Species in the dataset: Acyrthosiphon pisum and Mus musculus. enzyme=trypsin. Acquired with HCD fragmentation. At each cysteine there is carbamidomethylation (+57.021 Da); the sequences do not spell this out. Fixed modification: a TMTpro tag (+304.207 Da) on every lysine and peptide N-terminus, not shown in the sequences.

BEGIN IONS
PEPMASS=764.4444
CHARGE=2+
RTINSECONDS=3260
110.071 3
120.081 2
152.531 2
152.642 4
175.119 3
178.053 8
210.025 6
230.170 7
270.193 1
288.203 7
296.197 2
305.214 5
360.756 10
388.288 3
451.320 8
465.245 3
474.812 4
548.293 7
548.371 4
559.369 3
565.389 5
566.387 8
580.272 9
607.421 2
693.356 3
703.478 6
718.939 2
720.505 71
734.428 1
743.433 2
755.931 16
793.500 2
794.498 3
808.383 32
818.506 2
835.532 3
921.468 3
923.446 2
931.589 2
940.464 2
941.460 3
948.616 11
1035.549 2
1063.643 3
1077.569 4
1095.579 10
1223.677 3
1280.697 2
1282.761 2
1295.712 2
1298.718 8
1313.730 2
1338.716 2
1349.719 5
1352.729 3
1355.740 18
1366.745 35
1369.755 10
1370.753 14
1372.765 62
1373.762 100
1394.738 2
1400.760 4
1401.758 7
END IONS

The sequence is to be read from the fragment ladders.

The precursor at m/z 764.4444 with charge 2+ has a neutral mass of 1526.874 Da.

In the y series, reading runs from the C-terminus and begins at water plus a proton (19.018):
y1 451.320: +432.302 = K(+304.21)
y2 607.421: +156.101 = R
y3 720.505: +113.084 = L/I
y4 835.532: +115.027 = D
y5 948.616: +113.084 = L/I
y6 1063.643: +115.027 = D
Last y -> MH+ (whole peptide): 464.24 = C(+57.02) with the terminal +304.21

For the b series, read from the N-terminus and start from a proton (1.007):
b1 465.245: +464.238 = C(+57.02) with the terminal +304.21
b2 580.272: +115.027 = D
b3 693.356: +113.084 = L/I
b4 808.383: +115.027 = D
b5 921.468: +113.085 = L/I
b6 1077.569: +156.101 = R
What is left from the last b ion to MH+ less water: 432.30 = K(+304.21)

The matching sequence is CDIDIRK, which has a calculated mass of 1526.874 Da. Caveat: nothing in these steps tells L from I.

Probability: 0.99
Matched peaks:
  720.505 y3
  808.383 b4
  755.931 p-NH3²⁺
  948.616 y5
  580.272 b2
  451.320 y1
  703.478 y3-NH3
  305.214 whole tag
  474.812 y5²⁺
  1077.569 b6
  693.356 b3
  1063.643 y6
  921.468 b5
  835.532 y4
  465.245 b1
  818.506 y4-NH3
  607.421 y2
  931.589 y5-NH3